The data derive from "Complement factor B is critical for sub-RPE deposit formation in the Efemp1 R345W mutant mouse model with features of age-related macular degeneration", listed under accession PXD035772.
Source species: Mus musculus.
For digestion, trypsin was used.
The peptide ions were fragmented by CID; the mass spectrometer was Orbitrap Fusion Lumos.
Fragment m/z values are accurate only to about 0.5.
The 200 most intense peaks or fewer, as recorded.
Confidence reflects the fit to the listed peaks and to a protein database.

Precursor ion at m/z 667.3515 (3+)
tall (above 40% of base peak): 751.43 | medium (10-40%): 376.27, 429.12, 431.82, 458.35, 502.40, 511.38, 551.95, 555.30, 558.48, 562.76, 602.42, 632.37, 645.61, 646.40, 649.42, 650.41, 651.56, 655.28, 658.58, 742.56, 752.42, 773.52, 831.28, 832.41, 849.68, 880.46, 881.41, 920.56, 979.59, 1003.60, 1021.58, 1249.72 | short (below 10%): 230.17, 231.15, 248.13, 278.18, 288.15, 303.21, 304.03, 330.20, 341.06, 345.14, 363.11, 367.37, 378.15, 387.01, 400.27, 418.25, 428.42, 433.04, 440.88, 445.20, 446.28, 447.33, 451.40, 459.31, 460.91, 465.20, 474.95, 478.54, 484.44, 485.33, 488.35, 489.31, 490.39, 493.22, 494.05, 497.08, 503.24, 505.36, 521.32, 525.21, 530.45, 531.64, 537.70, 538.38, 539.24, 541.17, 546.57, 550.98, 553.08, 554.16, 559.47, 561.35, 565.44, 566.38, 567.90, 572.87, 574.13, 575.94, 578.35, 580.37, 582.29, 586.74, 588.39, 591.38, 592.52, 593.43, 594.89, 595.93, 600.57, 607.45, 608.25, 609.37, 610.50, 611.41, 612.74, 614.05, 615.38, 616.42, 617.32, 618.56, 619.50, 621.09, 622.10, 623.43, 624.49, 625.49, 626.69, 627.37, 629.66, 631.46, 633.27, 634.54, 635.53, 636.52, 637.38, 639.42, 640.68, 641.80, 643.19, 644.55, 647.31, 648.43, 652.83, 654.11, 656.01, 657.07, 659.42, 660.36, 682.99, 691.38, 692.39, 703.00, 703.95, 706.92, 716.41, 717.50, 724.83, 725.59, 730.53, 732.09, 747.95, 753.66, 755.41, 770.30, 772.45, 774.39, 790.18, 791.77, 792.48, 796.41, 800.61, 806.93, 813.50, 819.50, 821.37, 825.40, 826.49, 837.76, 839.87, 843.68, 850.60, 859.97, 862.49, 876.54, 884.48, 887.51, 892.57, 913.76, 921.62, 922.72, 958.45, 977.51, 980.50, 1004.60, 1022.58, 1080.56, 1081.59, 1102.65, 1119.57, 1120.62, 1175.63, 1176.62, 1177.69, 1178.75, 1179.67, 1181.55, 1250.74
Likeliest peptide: [+229.1629]-SQLTGGFTVEPVHDGAR (confidence 0.99)
Mods: a TMT 6/10/11-plex tag on the N-terminus | Precursor error: +0.0 ppm | Explained intensity: 37% | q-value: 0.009 | Species: Mus musculus | Neutral mass: 1999.033 Da | Specificity: one end was not made by the enzyme | Order taken from the database: S1-L3, T4-G5, P11-V12, G15-R17
Peaks accounted for: 303.21 = y3; 418.25 = y4; 555.30 = y5; 751.43 = y7; 376.27 = y7++; 880.46 = y8; 979.59 = y9; 1080.56 = y10; 429.12 = y12+++; 558.48 = b3; 773.52 = b6; 920.56 = b7; 1021.58 = b8; 511.38 = b8++; 1120.62 = b9; 1249.72 = b10; 849.68 = b14++; 431.82 = y8-H2O++; 1003.60 = b8-H2O; 502.40 = b8-H2O++; 551.95 = b9-H2O++; 559.47 = b3 isotope; 752.42 = y7 isotope; 774.39 = b6 isotope; 881.41 = y8 isotope; 921.62 = b7 isotope; 980.50 = y9 isotope; 1022.58 = b8 isotope; 1081.59 = y10 isotope; 1250.74 = b10 isotope